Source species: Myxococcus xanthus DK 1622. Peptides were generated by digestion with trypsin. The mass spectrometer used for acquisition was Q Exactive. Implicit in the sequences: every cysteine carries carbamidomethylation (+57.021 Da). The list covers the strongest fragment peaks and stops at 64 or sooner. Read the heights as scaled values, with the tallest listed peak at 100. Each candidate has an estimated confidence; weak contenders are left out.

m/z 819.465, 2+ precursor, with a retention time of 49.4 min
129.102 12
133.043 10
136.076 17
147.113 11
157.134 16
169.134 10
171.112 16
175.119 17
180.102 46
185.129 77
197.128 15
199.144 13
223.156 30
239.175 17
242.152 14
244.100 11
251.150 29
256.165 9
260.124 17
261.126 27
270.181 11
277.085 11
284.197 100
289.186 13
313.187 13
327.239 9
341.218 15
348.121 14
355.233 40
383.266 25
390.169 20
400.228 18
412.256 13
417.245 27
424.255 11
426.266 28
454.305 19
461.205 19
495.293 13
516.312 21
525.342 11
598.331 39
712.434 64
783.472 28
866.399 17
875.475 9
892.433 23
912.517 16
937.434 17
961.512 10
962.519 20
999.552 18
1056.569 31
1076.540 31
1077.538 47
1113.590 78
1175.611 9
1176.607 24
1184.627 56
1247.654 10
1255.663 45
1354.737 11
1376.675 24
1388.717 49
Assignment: ALVVAAGGSEAPVVQAAK, 0.99
Mods: none | Molecular formula: C72H124N20O23 | Calculated mass: 1636.9148 Da | Cleavages seen: 14 of 17 | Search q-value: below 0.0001 | Neutral mass: 1636.915 Da
Labelled peaks: 284.197: b3+; 1113.590: y12+; 185.129: b2+; 712.434: y7+; 1184.627: y13+; 1255.663: y14+; 1056.569: y11+; 783.472: y8+; 417.245: y4+; 383.266: b4+; 516.312: y5+; 454.305: b5+; 999.552: y10+; 157.134: a2+; 171.112: internal-VA; 912.517: y9+; 197.128: internal-PV; 341.218: internal-VVAA; 242.152: internal-VAA; 289.186: y3+; 199.144: internal-VV; 495.293: internal-PVVQA; 129.102: y1-H2O+; 424.255: internal-PVVQ; 1354.737: y15+; 147.113: y1+; 270.181: internal-VVA; 525.342: b6+; 169.134: internal-PV-CO